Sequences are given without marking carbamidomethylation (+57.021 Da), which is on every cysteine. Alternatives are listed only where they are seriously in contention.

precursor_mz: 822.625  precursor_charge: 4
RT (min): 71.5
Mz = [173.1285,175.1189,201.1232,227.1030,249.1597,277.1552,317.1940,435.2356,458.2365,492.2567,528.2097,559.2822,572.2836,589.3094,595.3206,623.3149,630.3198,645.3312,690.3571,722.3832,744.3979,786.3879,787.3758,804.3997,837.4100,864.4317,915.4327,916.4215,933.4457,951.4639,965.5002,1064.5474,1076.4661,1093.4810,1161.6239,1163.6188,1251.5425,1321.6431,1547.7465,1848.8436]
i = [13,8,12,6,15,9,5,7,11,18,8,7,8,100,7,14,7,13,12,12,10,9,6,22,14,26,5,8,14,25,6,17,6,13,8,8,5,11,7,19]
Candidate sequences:
1. SLVDAHVDKPVCPEWDTSGTCENTPGPYR	firm
Calculated mass: 3286.4659 Da | Backbone bonds with an ion: 17 of 28 | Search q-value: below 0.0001 | Observed mass: 3286.471 Da
Fragment matches:
589.3094 y5
804.3997 y7
1848.8436 b16
492.2567 y4
837.4100 b8
623.3149 b6
933.4457 y8
1093.4810 y9
173.1285 a2
722.3832 b7
201.1232 b2
690.3571 y6
786.3879 y7-H2O
175.1189 y1
1161.6239 b11
916.4215 y8-NH3
572.2836 y5-NH3
528.2097 int. PEWD
1547.7465 b14
435.2356 y3
595.3206 a6
787.3758 y7-NH3
227.1030 int. PE
965.5002 b9
1251.5425 y11
915.4327 y8-H2O
Probably mixed in: LYMSGMSECEDVISPHATPEGR (3+), giving b2 277.1552, y4 458.2365, y5 559.2822, y6 630.3198, y8 864.4317, y9 951.4639, y10 1064.5474, y11 1163.6188

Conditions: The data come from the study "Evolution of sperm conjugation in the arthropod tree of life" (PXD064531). Sample conditions: organism: Cuerna striata; material: spermatostyles (pooled from several males); extract: SDS-PAGE gel slice, in-gel tryptic digest; fraction: gel slice 2. The digestion used trypsin. MS instrument: Orbitrap Fusion Lumos.